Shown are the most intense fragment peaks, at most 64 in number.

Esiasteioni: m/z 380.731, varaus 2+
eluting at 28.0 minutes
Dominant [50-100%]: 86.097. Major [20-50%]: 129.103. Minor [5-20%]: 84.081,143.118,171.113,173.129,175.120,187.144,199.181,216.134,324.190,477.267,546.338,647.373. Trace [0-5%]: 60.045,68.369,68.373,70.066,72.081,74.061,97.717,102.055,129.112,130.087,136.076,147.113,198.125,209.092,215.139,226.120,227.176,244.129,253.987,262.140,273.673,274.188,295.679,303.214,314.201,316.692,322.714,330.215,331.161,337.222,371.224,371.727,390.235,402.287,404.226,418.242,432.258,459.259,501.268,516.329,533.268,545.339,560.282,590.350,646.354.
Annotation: 147.113 is y1, 262.140 is y2, 390.235 is y3, 477.267 is y4, 590.350 is y5, 295.679 is y5(2+), 647.373 is y6, 324.190 is y6(2+), 171.113 is b2, 129.103 is y1-18, 130.087 is y1-17, 244.129 is y2-18, 459.259 is y4-18, 143.118 is a2, 371.727 is prec-18(2+), 198.125 is SK-18 internal, 216.134 is SK internal, 331.161 is SKD internal, 60.045 is immonium S, 84.081 is immonium K-17, 86.097 is immonium L/I
Best candidate: LGISKDK
Match probability: 0.99
Calculated monoisotopic mass: 759.4491 Da; Backbone bonds with an ion: 6 of 6; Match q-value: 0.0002; Protein: Beta-ketoacyl-[acyl-carrier-protein] synthase III (fabH, P68795); Measured neutral mass: 759.447 Da

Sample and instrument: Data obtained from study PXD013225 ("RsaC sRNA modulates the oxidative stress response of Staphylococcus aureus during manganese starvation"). Sample species: Staphylococcus aureus. Digestion was done with trypsin.